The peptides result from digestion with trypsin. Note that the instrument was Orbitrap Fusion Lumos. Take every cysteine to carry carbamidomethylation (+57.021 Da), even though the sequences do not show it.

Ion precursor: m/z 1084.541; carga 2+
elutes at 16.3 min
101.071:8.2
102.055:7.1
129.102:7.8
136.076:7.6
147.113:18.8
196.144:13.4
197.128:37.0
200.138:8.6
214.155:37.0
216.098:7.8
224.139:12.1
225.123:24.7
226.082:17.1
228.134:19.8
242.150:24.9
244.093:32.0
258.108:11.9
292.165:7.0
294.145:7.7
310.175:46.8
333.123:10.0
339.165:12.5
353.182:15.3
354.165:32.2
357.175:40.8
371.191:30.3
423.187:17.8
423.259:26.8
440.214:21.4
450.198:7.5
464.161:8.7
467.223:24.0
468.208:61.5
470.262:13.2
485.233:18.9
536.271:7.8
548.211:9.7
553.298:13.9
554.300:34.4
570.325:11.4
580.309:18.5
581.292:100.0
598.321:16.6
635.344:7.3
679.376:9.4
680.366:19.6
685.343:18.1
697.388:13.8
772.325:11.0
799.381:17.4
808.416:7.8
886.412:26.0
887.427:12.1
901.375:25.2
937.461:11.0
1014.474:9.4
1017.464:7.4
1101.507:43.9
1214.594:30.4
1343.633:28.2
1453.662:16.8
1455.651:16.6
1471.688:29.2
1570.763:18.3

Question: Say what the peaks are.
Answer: 147.113 y(1); 310.175 y(2); 423.259 y(3); 554.300 y(4); 685.343 y(5); 799.381 y(6); 886.412 y(7); 1014.474 y(8); 1101.507 y(9); 1214.594 y(10); 1343.633 y(11); 1471.688 y(12); 1570.763 y(13); 242.150 b(2); 371.191 b(3); 485.233 b(4); 598.321 b(5); 697.388 b(6); 129.102 y(1)-H2O; 292.165 y(2)-H2O; 1453.662 y(12)-H2O; 224.139 b(2)-H2O; 225.123 b(2)-NH3; 353.182 b(3)-H2O; 354.165 b(3)-NH3; 467.223 b(4)-H2O; 468.208 b(4)-NH3; 580.309 b(5)-H2O; 581.292 b(5)-NH3; 679.376 b(6)-H2O; 680.366 b(6)-NH3; 808.416 b(7)-NH3; 937.461 b(8)-NH3; 101.071 a(1); 214.155 a(2); 570.325 a(5); 200.138 internal NL-CO; 216.098 internal SQ; 226.082 internal EN-H2O; 228.134 internal NL; 244.093 internal EN; 258.108 internal QE; 333.123 internal SNM; 339.165 internal LEN-H2O; 357.175 internal LEN; 464.161 internal SNMM; 470.262 internal LENL; 102.055 imm(E); 136.076 imm(Y)

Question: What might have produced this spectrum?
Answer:
  QLENLVQELSQSNMMLYK	99%

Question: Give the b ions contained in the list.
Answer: b2, b3, b4, b5 and b6.

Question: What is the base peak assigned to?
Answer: The peak at m/z 581.292 comes from b(5)-NH3, that is, the first 5 residues (QLENL), charge 1+ after loss of ammonia.

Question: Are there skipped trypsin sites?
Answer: Missed sites: 0.

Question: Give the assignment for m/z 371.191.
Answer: The ion b(3) gives the peak at m/z 371.191; it corresponds to the first 3 residues (QLE), charge 1+.